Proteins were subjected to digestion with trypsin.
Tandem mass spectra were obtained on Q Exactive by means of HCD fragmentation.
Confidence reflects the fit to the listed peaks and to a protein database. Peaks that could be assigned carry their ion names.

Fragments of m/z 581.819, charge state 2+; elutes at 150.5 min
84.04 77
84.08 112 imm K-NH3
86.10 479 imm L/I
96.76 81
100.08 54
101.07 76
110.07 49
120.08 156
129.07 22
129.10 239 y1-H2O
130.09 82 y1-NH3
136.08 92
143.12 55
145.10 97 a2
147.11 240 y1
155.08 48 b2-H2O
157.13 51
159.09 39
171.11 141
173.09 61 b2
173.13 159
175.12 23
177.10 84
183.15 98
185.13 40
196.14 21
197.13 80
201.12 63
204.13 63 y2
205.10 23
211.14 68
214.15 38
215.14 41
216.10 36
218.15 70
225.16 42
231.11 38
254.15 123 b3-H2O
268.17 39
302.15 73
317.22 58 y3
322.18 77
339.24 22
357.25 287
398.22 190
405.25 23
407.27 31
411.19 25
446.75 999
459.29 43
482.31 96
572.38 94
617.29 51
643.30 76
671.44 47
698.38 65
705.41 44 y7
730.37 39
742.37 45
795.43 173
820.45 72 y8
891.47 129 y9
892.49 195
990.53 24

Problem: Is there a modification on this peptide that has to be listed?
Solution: No, nothing to report.

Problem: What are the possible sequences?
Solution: ATVADSLTSIGK, probability 0.99
Apparently also in the isolation window: IGVPPSEPLPR (2+, m/z 581.34): b2 171.11, y1 175.12, y4 482.31, y6 698.38, y7 795.43, y8 892.49